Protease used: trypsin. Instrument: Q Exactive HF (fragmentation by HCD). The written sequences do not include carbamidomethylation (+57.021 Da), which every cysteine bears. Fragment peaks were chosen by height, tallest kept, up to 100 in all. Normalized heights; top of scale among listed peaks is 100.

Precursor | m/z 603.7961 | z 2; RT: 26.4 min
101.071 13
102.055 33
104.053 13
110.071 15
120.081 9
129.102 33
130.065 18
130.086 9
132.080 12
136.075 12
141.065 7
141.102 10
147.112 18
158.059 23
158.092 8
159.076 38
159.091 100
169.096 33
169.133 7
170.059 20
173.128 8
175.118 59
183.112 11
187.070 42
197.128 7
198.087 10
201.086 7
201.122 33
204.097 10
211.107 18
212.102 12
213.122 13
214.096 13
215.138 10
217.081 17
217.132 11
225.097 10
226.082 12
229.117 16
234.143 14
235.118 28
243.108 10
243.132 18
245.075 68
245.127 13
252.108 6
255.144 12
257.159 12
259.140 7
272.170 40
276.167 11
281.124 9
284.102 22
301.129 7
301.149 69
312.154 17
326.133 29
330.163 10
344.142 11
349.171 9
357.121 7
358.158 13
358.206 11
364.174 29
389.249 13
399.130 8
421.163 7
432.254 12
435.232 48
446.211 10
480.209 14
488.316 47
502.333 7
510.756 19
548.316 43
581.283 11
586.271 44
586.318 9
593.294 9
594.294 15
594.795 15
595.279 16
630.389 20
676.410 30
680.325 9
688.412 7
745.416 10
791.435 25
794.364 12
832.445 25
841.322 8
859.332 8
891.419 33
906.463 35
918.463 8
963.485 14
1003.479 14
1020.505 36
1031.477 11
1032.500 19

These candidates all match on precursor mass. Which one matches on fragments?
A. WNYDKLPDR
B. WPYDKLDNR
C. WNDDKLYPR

C, WNDDKLYPR. Looking at matched b and y ions, we get 5 for A, 4 for B and 10 for C.

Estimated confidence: 0.99
Peak labels: 175.118 y1, 272.170 y2, 435.232 y3, 548.316 y4, 676.410 y5, 791.435 y6, 906.463 y7, 1020.505 y8, 510.756 y8++, 301.129 b2, 158.092 y1-NH3, 255.144 y2-NH3, 1003.479 y8-NH3, 284.102 b2-NH3, 399.130 b3-NH3, 594.795 prec-H2O++, 595.279 prec-NH3++, 136.075 Y immonium, 159.091 W immonium